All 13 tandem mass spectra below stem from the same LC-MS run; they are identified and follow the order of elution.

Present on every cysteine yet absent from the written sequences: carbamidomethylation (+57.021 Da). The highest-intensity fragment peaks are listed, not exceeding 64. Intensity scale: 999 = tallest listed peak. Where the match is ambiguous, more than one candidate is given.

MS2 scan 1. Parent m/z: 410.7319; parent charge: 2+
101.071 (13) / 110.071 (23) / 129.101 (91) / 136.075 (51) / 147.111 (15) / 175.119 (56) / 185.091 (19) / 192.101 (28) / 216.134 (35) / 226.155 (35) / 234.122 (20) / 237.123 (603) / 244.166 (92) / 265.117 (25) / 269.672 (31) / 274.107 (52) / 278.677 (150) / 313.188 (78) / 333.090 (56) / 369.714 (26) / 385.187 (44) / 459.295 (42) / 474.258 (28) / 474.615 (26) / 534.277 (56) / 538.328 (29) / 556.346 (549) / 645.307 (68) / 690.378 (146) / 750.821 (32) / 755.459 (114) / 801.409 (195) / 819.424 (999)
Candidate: TYPSKPK
Estimated confidence: fairly confident, 85%
Close rivals: n/a
Molecular formula: C38H61N9O11; Matched intensity: 48%; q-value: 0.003; Order not shown by the fragments: T1-Y2, S4-K5
Fragment matches: 129.101 y1-H2O; 136.075 imm(Y); 147.111 y1; 185.091 internal PS; 216.134 internal SK; 226.155 y2-H2O; 237.123 a2; 244.166 y2; 265.117 b2; 269.672 y5-H2O²⁺; 278.677 y5²⁺; 313.188 internal PSK; 459.295 y4; 538.328 y5-H2O; 556.346 y5

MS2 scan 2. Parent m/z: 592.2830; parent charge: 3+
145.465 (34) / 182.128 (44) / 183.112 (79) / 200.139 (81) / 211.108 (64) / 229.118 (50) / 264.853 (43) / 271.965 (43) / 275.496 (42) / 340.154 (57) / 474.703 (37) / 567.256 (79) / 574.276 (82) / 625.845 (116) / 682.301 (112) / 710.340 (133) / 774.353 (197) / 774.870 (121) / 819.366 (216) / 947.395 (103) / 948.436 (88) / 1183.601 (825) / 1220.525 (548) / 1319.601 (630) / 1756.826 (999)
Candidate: QVEVVSNAEHSGEYAR
Estimated confidence: fairly confident, 90%
Close rivals: n/a
Molecular formula: C74H115N23O28; Matched intensity: 40%; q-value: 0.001; Order not shown by the fragments: Q1-V2, E3-V4, N7-A8, H10-R16
Fragment matches: 200.139 a2; 211.108 b2-NH3; 340.154 b3-NH3; 474.703 y8²⁺; 567.256 y10²⁺; 774.353 y14²⁺; 819.366 y7; 1220.525 y11; 1319.601 y12

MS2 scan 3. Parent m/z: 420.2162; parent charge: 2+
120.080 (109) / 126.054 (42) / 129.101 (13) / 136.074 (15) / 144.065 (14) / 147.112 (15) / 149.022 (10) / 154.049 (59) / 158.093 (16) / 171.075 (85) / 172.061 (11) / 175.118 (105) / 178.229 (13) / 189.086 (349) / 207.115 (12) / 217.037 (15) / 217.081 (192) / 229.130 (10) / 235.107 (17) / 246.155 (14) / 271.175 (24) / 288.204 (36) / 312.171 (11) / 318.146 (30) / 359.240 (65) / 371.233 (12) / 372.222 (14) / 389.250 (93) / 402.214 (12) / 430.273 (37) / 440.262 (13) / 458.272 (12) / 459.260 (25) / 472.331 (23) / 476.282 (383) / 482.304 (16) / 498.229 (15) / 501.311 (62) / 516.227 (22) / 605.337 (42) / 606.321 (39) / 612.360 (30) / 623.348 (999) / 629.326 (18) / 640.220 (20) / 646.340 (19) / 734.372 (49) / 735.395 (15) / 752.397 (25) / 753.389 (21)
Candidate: SEFSTLR
Estimated confidence: confident, 99%
Close rivals: n/a
Molecular formula: C36H58N10O13; Matched intensity: 77%; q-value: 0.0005; Order not shown by the fragments: none
Fragment matches: 120.080 imm(F); 158.093 y1-NH3; 175.118 y1; 189.086 a2; 217.081 b2; 235.107 internal FS; 271.175 y2-NH3; 288.204 y2; 372.222 y3-NH3; 389.250 y3; 458.272 y4-H2O; 459.260 y4-NH3; 476.282 y4; 605.337 y5-H2O; 606.321 y5-NH3; 623.348 y5; 734.372 y6-H2O; 752.397 y6

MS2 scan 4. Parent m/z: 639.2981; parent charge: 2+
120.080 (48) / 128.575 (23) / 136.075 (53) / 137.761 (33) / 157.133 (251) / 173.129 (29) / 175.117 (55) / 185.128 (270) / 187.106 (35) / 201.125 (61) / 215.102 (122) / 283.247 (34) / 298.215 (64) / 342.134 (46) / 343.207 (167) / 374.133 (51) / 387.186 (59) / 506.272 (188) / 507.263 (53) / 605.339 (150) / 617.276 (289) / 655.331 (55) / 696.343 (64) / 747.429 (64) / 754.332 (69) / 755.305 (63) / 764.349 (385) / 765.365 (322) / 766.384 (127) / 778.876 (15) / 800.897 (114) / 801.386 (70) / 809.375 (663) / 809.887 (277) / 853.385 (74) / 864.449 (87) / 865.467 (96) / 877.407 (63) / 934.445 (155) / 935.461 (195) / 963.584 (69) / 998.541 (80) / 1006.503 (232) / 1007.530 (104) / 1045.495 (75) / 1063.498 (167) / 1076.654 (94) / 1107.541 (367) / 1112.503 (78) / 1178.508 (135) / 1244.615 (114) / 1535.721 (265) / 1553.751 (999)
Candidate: VDEGIFPDEEK
Estimated confidence: confident, 99%
Close rivals: n/a
Molecular formula: C56H84N12O22; Matched intensity: 19%; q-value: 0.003; Order not shown by the fragments: G4-I5, P7-K11
Fragment matches: 120.080 imm(F); 187.106 a2; 215.102 b2; 387.186 y3-H2O; 617.276 y5; 764.349 y6; 934.445 y8; 1045.495 y9-H2O; 1063.498 y9; 1178.508 y10
Apparently also in the isolation window: ALIPEM(ox)HTAAVCVYPAR/3 at m/z 638.99, with 175.117 y1; 185.128 b2; 343.207 y3; 506.272 y4; 605.339 y5; 765.365 y6; 1244.615 y11

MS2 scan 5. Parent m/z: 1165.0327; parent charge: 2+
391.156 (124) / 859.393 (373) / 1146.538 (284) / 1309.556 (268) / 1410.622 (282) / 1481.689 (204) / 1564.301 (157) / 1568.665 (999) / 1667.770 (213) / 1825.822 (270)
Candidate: FGGEISAVSATYGETPNTQEDR
Estimated confidence: fairly confident, 90%
Close rivals: n/a
Molecular formula: C98H149N27O39; Matched intensity: 80%; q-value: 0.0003; Order not shown by the fragments: F1-E4, S6-A7, S9-A10, Y12-T15, P16-R22
Fragment matches: 391.156 b4; 859.393 y7; 1309.556 y11; 1410.622 y12; 1568.665 y14; 1667.770 y15; 1825.822 y17

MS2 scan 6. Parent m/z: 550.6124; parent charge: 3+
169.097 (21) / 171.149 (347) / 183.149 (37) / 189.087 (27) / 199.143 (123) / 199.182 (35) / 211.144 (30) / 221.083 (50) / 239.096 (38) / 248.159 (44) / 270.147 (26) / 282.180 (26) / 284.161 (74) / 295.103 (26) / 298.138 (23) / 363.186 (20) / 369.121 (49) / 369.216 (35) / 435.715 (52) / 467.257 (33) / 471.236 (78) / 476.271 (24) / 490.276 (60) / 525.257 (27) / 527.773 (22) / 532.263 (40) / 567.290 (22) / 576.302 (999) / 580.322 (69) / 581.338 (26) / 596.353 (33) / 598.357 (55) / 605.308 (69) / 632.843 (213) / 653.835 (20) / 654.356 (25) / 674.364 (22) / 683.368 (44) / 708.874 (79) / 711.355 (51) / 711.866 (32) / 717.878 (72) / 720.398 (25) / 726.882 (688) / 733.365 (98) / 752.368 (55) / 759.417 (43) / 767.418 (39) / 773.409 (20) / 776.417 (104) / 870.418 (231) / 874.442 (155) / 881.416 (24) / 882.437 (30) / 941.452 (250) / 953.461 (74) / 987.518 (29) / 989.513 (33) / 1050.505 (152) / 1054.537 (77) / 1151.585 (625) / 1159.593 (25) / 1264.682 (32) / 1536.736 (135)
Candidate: LDDFGLDTIKPQCK
Estimated confidence: fairly confident, 90%
Close rivals: n/a
Molecular formula: C72H116N18O24S; Matched intensity: 7%; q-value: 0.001; Order not shown by the fragments: G5-L6, D7-K10, P11-C13
Fragment matches: 532.263 y4; 580.322 y10²⁺; 653.835 y11²⁺; 711.355 y12²⁺; 752.368 b13²⁺; 989.513 y8; 1159.593 y10; 1536.736 y13

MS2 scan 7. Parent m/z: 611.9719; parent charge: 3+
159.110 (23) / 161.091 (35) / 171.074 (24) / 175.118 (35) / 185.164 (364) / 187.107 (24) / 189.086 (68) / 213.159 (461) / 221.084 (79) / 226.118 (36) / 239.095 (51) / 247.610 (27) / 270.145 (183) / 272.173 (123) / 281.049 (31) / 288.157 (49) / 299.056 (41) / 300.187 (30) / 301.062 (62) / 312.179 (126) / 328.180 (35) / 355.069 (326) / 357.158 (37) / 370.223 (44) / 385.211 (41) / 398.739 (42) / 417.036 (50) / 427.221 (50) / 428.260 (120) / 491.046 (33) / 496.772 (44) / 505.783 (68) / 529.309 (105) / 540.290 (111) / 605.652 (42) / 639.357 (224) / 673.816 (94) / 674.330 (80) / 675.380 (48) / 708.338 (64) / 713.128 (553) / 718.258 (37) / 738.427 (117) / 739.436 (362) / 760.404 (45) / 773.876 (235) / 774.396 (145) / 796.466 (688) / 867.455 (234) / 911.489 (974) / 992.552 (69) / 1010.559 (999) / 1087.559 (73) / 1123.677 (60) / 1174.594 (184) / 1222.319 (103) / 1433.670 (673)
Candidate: TSVLSGDSGYEVVLDHR
Estimated confidence: confident, 99%
Close rivals: n/a
Molecular formula: C78H124N22O29; Matched intensity: 28%; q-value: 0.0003; Order not shown by the fragments: T1-S2, G6-D7, G9-Y10, L14-D15
Fragment matches: 161.091 a2; 171.074 b2-H2O; 175.118 y1; 189.086 b2; 270.145 b3-H2O; 288.157 b3; 312.179 y2; 540.290 y4; 639.357 y5; 673.816 y12²⁺; 708.338 y13-H2O²⁺; 738.427 y6; 773.876 y14²⁺; 867.455 y7; 1087.559 y9; 1174.594 y10; 1433.670 y13
Apparently also in the isolation window: VLVDGPLTGVPR/2 at m/z 611.86, with 213.159 b2; 272.173 y2; 428.260 y4; 529.309 y5; 796.466 y8; 1010.559 y10

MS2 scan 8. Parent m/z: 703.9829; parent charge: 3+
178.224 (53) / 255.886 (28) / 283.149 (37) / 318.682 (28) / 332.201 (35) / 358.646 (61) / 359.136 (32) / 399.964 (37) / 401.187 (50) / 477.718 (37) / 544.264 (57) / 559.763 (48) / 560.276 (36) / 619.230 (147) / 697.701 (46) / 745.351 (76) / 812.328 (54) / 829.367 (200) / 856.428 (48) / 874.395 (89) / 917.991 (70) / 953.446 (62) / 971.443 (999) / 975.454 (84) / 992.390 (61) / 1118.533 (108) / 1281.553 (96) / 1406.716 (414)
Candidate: CLANCPLYFPENSPDGQK
Estimated confidence: fairly confident, 90%
Close rivals: n/a
Molecular formula: C91H136N24O30S2; Matched intensity: 67%; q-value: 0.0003; Order not shown by the fragments: L2-C5, P6-L7, N12-S13, P14-K18
Fragment matches: 477.718 y9-NH3²⁺; 544.264 y5; 559.763 y10²⁺; 619.230 b5; 745.351 y7; 812.328 b7-NH3; 829.367 b7; 874.395 y8; 953.446 y9-H2O; 971.443 y9; 975.454 y17²⁺; 1118.533 y10; 1281.553 y11

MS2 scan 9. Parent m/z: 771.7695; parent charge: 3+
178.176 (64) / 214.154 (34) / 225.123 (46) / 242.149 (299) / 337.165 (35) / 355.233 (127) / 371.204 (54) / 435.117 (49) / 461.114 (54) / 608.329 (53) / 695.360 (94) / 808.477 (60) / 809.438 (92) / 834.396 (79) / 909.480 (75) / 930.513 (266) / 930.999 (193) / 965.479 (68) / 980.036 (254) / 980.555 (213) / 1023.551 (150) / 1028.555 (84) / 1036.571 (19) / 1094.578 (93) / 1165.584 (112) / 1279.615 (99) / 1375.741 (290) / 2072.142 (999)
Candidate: IQIVNQNKPIAANTISNISFK
Estimated confidence: fairly confident, 90%
Close rivals: n/a
Molecular formula: C103H173N29O31; Matched intensity: 71%; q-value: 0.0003; Order not shown by the fragments: I1-Q2, N5-Q6, N7-K8, P9-A11, N13-I15, N17-K21
Fragment matches: 214.154 a2; 225.123 b2-NH3; 242.149 b2; 355.233 b3; 371.204 internal QNK; 608.329 y5; 695.360 y6; 809.438 y15²⁺; 930.513 y17²⁺; 980.036 y18²⁺; 1023.551 y9; 1036.571 y19²⁺; 1094.578 y10; 1375.741 y13; 2072.142 y19

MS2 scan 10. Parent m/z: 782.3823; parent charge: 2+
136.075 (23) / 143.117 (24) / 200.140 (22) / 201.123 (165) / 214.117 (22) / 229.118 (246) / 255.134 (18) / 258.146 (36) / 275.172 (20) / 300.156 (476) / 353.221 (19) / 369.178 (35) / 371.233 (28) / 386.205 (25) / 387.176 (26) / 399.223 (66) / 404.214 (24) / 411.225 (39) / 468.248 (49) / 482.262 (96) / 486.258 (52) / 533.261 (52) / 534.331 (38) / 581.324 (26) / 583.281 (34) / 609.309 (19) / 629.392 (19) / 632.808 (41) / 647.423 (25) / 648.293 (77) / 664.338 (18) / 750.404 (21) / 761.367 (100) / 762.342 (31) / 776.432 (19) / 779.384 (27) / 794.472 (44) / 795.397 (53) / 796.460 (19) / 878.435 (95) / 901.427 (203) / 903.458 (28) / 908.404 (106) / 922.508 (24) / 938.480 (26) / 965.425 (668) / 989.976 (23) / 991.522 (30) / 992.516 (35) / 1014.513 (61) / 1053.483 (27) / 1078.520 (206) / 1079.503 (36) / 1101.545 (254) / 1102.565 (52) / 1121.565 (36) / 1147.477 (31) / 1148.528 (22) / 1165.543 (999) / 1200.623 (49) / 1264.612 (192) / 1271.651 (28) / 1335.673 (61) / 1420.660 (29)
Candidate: DLAVSLGM(ox)LDEEQK
Estimated confidence: confident, 99%
Close rivals: n/a
Molecular formula: C65H110N16O26S; Matched intensity: 77%; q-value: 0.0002; Order not shown by the fragments: D1-L2, Q13-K14
Fragment matches: 201.123 a2; 229.118 b2; 258.146 y2-NH3; 275.172 y2; 300.156 b3; 386.205 y3-H2O; 399.223 b4; 404.214 y3; 468.248 b5-H2O; 486.258 b5; 533.261 y4; 581.324 b6-H2O; 583.281 y10²⁺; 632.808 y11²⁺; 648.293 y5; 761.367 y6; 901.427 y8-CH4SO; 908.404 y7; 965.425 y8; 1014.513 y9-CH4SO; 1078.520 y9; 1101.545 y10-CH4SO; 1148.528 y10-NH3; 1165.543 y10; 1264.612 y11; 1271.651 y12-CH4SO

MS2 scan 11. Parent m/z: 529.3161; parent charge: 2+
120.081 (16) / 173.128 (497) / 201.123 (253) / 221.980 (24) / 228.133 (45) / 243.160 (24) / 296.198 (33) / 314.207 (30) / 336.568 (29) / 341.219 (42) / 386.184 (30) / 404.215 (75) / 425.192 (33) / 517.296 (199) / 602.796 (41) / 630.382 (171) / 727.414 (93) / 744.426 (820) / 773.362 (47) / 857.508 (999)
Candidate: SLINLLQEK
Estimated confidence: fairly confident, 90%
Close rivals: SLINILQEK [doubtful, 10%]
Mass alone cannot separate the I and L versions.
Molecular formula: C47H84N12O15; Matched intensity: 90%; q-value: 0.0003; Order not shown by the fragments: S1-L2, Q7-K9
Fragment matches (first sequence): 173.128 a2; 201.123 b2; 228.133 internal IN; 296.198 b3-H2O; 314.207 b3; 341.219 internal LIN; 404.215 y3; 517.296 y4; 630.382 y5; 744.426 y6; 857.508 y7

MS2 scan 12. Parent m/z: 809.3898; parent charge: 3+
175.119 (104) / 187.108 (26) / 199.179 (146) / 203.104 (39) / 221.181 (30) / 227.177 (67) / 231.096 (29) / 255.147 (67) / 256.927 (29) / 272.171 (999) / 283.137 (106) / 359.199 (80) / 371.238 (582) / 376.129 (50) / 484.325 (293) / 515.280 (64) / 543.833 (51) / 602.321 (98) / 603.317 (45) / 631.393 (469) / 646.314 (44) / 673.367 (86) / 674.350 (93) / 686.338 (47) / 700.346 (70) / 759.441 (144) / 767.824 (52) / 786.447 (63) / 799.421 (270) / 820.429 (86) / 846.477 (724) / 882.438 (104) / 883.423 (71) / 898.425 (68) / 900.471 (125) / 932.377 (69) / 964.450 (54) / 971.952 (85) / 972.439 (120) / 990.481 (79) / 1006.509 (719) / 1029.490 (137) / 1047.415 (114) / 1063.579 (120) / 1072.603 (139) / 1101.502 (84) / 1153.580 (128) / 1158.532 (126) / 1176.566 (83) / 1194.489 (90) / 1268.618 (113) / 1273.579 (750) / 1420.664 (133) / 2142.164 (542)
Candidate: LLDDKDVTEEDFCSQFLVPR
Estimated confidence: confident, 99%
Close rivals: n/a
Molecular formula: C106H164N26O37S; Matched intensity: 70%; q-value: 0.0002; Order not shown by the fragments: D3-D6
Fragment matches: 175.119 y1; 199.179 a2; 203.104 internal TE-CO; 227.177 b2; 231.096 internal TE; 255.147 y2-NH3; 272.171 y2; 371.238 y3; 376.129 internal CSQ; 484.325 y4; 631.393 y5; 700.346 b6; 759.441 y6; 799.421 b7; 846.477 y7; 883.423 b8-NH3; 900.471 b8; 1006.509 y8; 1029.490 b9; 1153.580 y9; 1158.532 b10; 1268.618 y10; 1273.579 b11; 1420.664 b12

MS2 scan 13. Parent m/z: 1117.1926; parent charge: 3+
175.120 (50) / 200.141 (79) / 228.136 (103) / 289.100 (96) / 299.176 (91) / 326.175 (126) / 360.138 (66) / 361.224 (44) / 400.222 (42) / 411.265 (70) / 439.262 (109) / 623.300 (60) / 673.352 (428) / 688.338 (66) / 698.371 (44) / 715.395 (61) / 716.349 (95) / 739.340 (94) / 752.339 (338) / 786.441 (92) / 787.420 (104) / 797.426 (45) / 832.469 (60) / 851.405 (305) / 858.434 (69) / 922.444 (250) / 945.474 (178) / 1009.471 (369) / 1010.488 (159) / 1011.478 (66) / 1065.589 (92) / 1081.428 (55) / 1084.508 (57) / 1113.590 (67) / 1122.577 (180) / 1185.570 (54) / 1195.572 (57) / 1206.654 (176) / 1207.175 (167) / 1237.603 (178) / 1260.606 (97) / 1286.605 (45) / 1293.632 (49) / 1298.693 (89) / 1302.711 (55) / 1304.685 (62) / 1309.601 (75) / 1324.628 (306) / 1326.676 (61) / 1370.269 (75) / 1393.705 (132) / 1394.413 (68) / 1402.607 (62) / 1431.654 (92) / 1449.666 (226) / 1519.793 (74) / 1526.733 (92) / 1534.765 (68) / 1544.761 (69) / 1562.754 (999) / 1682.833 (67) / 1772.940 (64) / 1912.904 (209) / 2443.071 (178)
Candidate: NLATFSVVSIDKDEYDDLSDLSAVEM(ox)DSVR
Estimated confidence: fairly confident, 90%
Close rivals: n/a
Molecular formula: C142H225N35O56S; Matched intensity: 38%; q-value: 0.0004; Order not shown by the fragments: N1-L2, F5-V8, S9-E14, M26-D27, S28-V29
Fragment matches: 175.120 y1; 200.141 a2; 228.136 b2; 299.176 b3; 361.224 y3; 400.222 b4; 623.300 y5; 688.338 y6-CH4SO; 715.395 b7-H2O; 752.339 y6; 832.469 b8; 851.405 y7; 922.444 y8; 945.474 y9-CH4SO; 1009.471 y9; 1122.577 y10; 1237.603 y11; 1324.628 y12; 1519.793 b14; 1682.833 b15; 1912.904 b17
Apparently also in the isolation window: HEELETPTFTTYIPIDISE/2 at m/z 1118.04, with 673.352 y6; 739.340 b6; 1084.508 b9; 1286.605 b11; 1449.666 b12; 1562.754 b13

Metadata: Taxonomy: Drosophila melanogaster. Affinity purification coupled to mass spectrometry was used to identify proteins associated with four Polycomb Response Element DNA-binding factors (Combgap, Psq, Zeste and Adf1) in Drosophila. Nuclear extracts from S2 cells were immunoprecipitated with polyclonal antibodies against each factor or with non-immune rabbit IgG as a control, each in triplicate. Sample details: strain: S2 cells; material: nuclear extract; extract: immunoprecipitation eluate. The sample was digested using trypsin. Run on Orbitrap Fusion Lumos.